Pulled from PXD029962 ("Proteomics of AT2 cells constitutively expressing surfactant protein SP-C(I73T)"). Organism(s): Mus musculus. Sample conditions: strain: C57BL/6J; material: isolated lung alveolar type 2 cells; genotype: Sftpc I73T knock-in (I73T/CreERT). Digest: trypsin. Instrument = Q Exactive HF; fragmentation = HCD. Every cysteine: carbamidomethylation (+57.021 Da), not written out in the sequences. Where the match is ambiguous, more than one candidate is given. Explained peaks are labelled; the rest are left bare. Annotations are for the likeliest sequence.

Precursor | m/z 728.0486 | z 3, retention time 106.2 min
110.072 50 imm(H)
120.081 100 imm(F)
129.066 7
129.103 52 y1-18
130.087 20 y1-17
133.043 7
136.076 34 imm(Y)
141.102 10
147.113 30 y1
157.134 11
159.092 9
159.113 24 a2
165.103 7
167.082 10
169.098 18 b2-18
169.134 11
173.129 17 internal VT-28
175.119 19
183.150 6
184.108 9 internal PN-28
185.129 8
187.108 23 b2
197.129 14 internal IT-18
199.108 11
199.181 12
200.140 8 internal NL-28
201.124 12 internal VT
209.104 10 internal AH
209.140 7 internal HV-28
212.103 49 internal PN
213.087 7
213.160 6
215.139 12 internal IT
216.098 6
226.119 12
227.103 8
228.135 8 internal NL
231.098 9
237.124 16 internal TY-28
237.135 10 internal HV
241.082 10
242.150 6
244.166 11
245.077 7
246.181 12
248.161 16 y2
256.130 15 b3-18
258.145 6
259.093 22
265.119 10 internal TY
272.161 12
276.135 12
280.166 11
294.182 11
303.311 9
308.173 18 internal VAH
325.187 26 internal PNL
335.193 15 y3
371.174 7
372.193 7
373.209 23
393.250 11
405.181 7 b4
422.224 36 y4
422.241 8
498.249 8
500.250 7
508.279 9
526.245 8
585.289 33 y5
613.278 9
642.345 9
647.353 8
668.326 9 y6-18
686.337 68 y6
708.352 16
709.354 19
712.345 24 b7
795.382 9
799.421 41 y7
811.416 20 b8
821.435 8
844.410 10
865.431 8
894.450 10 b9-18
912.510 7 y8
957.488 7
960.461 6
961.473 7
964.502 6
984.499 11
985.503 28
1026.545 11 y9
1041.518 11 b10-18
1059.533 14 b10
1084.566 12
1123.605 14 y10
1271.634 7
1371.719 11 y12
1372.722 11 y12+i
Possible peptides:
* VSSMVAHVTFPNLITYSSTK, probability 0.99
Molecular formula: C98H156N24O30S
Calculated monoisotopic mass: 2181.1140 Da
Precursor error: +4.6 ppm
Explained intensity: 62%
Bond coverage: 14 of 19
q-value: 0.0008
Protein: Carbonyl reductase [NADPH] 2 (Cbr2, P08074)
Observed mass: 2181.124 Da
Specificity: one end was not made by the enzyme
Order not shown by the fragments: V1-S2, S3-M4, V5-H7, T9-F10